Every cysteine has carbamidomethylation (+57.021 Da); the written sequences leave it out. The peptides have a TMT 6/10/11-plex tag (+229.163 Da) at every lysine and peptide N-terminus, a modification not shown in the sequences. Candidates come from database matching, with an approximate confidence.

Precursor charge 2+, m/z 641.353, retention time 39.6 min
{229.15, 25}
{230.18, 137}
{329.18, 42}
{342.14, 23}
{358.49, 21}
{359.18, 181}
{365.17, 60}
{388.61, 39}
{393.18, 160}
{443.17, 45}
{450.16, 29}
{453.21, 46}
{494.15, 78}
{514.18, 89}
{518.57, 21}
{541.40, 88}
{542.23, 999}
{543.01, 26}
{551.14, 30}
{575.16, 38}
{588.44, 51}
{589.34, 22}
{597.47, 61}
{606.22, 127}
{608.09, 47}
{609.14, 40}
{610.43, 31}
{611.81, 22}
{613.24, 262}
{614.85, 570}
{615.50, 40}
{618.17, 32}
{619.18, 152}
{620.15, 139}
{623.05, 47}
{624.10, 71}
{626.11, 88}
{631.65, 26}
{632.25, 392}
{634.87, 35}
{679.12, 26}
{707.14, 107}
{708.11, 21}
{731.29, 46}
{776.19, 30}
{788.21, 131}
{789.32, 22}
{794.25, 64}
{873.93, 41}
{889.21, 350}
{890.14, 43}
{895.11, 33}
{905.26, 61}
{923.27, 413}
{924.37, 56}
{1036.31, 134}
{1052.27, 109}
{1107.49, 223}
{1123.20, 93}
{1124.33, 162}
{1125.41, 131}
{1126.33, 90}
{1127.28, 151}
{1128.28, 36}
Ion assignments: 359.18 -> y3 | 575.16 -> y5 | 731.29 -> y7 | 788.21 -> y8 | 889.21 -> y9 | 393.18 -> b1 | 494.15 -> b2 | 551.14 -> b3 | 608.09 -> b4 | 707.14 -> b5 | 794.25 -> b6 | 923.27 -> b7 | 1036.31 -> b8 | 1107.49 -> b9 | 342.14 -> y3-NH3 | 776.19 -> b6-H2O | 905.26 -> b7-H2O | 365.17 -> a1 | 632.25 -> parent-H2O²⁺ | 708.11 -> b5+i | 789.32 -> y8+i | 890.14 -> y9+i | 924.37 -> b7+i
Sequence: YTGGVSELAR
Match confidence: very strong, 99%
Mods: only the fixed ones; Chemical formula: C53[13C]4H93N14[15N]O18; Calculated mass: 1280.6928 Da; Intensity explained: 39%; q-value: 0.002; Protein: DmX-like protein 2 (Dmxl2, Q8BPN8); Location: 737-746; Species: Mus musculus; Precursor neutral mass: 1280.691 Da

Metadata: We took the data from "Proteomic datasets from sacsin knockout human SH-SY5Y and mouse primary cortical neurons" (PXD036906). The sample derives from Mus musculus. Proteins were cut into peptides with trypsin. Precursor fragmentation: CID. Fragment masses are of low resolution, good to about 0.5 m/z.